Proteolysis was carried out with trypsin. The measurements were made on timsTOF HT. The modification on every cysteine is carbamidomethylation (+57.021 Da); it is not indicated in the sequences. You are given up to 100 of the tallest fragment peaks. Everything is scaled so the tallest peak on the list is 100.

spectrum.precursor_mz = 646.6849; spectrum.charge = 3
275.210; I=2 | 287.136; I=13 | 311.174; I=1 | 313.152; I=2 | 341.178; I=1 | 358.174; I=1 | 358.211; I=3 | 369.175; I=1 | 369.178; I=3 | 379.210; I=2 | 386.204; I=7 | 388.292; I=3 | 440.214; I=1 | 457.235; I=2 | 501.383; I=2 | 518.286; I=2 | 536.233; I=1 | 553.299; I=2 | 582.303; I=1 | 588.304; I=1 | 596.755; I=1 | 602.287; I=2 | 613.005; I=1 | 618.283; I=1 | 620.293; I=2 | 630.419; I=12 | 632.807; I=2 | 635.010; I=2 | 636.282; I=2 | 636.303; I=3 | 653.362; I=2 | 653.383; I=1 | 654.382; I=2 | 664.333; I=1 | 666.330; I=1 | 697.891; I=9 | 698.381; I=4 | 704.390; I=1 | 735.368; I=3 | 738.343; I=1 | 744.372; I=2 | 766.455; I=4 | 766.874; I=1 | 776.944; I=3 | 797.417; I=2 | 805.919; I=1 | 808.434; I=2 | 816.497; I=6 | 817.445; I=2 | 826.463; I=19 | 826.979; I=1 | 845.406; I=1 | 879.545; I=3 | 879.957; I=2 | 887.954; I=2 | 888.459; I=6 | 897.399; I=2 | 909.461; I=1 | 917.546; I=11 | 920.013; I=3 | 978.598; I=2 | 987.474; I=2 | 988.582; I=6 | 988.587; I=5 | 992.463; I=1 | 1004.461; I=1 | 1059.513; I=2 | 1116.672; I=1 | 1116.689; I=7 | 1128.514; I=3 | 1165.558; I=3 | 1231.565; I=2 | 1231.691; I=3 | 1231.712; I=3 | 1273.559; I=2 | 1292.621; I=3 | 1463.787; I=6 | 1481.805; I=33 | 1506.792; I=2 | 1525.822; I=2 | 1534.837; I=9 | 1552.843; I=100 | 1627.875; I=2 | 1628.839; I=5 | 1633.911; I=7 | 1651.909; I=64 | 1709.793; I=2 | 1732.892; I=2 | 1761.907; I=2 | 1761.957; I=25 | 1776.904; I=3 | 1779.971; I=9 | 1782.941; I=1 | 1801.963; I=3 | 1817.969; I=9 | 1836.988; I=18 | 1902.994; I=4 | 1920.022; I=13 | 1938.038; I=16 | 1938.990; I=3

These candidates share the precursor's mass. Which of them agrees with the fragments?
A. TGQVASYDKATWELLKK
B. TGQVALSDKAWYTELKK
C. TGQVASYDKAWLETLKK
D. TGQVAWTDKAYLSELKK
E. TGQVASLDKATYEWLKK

Selected: A, TGQVASYDKATWELLKK. Tally of matched b and y ions: 19 for A, 11 for B, 16 for C, 13 for D and 12 for E.

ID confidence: high, 99%
Annotation: 275.210 [y2] | 388.292 [y3] | 501.383 [y4] | 630.419 [y5] | 816.497 [y6] | 917.546 [y7] | 988.582 [y8] | 1116.672 [y9] | 1231.712 [y10] | 697.891 [y11++] | 1481.805 [y12] | 1552.843 [y13] | 1651.909 [y14] | 826.463 [y14++] | 1779.971 [y15] | 1836.988 [y16] | 613.005 [y16+++] | 287.136 [b3] | 386.204 [b4] | 457.235 [b5] | 1463.787 [y12-H2O] | 1534.837 [y13-H2O] | 1633.911 [y14-H2O] | 817.445 [y14-H2O++] | 1761.957 [y15-H2O] | 369.178 [b4-NH3] | 440.214 [b5-NH3] | 1004.461 [b10-NH3] | 766.874 [b14-H2O++] | 887.954 [b16-NH3++] | 358.211 [a4] | 1938.038 [precursor]